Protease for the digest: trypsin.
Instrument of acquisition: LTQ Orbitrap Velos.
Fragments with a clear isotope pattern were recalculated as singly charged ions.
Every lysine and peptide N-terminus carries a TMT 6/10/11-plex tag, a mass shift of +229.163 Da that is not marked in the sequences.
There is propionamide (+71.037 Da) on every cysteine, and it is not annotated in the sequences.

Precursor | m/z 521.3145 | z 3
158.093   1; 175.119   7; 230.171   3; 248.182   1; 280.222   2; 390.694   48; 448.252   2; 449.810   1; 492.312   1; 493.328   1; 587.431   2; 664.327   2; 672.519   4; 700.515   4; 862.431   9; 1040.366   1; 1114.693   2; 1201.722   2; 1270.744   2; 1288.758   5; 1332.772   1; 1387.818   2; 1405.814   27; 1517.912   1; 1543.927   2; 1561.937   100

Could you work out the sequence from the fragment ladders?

From precursor m/z 521.3145 and charge 3+, the neutral mass comes to 1560.922 Da.

The y ions, taken from the C-terminus, build up from water plus a proton (19.018):
y1 175.119: +156.101 = R
y(n) 448.252: +273.133 = possibly C(+71.04) + V (order not shown)
y(n) 664.327: +216.075 = possibly D + T, or E + S (order not shown)
y(n) 862.431: +198.104 = possibly P + T (order not shown)
The gap from the last y ion to the whole peptide (MH+) is 699.50, which corresponds to possibly K(+229.16) + L/I, after taking off the terminal +229.16 (order not shown)

Series: b; read from: N-terminus; start: a proton (1.007):
b1 587.431: +586.424 = K(+229.16) with the terminal +229.16
b2 700.515: +113.084 = L/I
b(n) 1114.693: +414.178 = residues left unassigned
b(n) 1201.722: +87.029 = S
b(n) 1288.758: +87.036 = S
b(n) 1387.818: +99.060 = V
Delta (MH+ - H2O - last b): 156.10 = R

So far the sequence reads KL[gap 198.104][gap 216.075]SSVR, with masses in place of the unread parts. Read L as L or I.

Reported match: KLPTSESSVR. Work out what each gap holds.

The gap of 198.104 is PT, calculated 198.100.
The gap of 216.075 is SE, calculated 216.075.
Calculated mass 1560.924 Da; observed 1560.922 Da.

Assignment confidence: 0.99
Annotated peaks:
mz,ion
158.093,y1-NH3
175.119,y1
230.171,tag ion
448.252,y4
449.810,b4++
493.328,b5++
587.431,b1
664.327,y6
672.519,a2
700.515,b2
862.431,y8
1114.693,b6
1201.722,b7
1270.744,b8-H2O
1288.758,b8
1387.818,b9
1561.937,precursor